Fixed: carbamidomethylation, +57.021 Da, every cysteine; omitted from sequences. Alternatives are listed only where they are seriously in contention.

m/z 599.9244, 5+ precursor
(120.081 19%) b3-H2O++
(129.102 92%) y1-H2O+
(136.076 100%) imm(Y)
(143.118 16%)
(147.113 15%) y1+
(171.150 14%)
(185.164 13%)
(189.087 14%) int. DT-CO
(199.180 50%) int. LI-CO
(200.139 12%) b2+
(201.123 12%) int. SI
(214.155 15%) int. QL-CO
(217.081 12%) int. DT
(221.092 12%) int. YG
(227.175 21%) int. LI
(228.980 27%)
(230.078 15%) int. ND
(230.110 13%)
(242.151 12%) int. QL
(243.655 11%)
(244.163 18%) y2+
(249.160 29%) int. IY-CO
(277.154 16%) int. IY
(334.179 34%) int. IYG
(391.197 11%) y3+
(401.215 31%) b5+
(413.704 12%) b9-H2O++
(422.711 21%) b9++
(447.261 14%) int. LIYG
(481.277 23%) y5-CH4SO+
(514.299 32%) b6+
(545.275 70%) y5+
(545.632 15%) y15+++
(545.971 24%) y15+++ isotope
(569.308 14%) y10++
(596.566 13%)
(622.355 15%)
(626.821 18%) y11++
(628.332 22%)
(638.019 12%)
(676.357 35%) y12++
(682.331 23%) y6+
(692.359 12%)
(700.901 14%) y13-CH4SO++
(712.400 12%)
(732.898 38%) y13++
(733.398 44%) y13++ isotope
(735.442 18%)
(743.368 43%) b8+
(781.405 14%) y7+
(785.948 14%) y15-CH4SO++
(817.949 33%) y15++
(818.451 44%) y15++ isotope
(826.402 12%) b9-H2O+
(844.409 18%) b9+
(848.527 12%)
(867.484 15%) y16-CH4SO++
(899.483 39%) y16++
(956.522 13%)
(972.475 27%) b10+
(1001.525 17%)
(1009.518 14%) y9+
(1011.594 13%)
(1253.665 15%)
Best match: KAGGSINDTQLIYGIIVDKEVVHPGM[+15.9949]PK
Certainty: confident, 99%
Next best: none
Elemental formula: C133H219N35O41S; Theoretical neutral mass: 2994.5848 Da; Precursor mass error: +0.3 ppm; Bonds covered: 19 of 27; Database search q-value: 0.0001; Observed mass: 2994.586 Da; Order taken from the database: K1-A2, G3-S5, N7-D8, G14-I15, E20-V21, P24-G25

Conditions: Sample conditions: organism: Metallosphaera javensis; material: whole cells; treatment: none (host monoculture). Protease: trypsin. Instrument: Orbitrap Exploris 480, HCD.